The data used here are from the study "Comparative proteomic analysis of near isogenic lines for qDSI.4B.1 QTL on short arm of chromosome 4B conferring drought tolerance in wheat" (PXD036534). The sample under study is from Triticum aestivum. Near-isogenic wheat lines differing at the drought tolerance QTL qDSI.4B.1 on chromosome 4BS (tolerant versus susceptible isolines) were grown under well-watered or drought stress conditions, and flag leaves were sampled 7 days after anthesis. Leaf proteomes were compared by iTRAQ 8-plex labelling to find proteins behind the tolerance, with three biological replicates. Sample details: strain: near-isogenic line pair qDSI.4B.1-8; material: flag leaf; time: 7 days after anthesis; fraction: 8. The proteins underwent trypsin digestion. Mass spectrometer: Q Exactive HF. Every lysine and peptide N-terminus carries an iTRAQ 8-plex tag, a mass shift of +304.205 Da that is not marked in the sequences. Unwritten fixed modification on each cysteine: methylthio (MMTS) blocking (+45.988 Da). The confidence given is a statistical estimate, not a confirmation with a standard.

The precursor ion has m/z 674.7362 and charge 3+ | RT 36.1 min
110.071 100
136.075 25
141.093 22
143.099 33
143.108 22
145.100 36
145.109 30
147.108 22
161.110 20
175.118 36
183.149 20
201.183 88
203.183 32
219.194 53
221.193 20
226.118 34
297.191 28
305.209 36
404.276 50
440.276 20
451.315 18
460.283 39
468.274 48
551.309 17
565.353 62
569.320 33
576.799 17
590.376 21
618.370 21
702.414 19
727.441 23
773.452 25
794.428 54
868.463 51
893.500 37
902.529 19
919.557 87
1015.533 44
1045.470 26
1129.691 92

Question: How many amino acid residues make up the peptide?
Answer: 13 residues.

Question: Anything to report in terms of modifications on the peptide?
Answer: No.

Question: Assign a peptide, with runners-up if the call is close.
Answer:
1. YTPAGVPIPTNKR, probability 99%

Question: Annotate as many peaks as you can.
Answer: immonium Y = 136.075 | y1+ = 175.118 | internal PAG = 226.118 | whole tag = 305.209 | a1+ = 440.276 | y5++ = 460.283 | b1+ = 468.274 | b2-H2O+ = 551.309 | y7++ = 565.353 | b2+ = 569.320 | y11++ = 727.441 | b5+ = 794.428 | b6+ = 893.500 | y5-NH3+ = 902.529 | y5+ = 919.557 | y7+ = 1129.691

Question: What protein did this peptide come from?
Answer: Glutamine synthetase (LOC123128319, Q45NB7), residues 95 to 107 (shared; other genes: 3).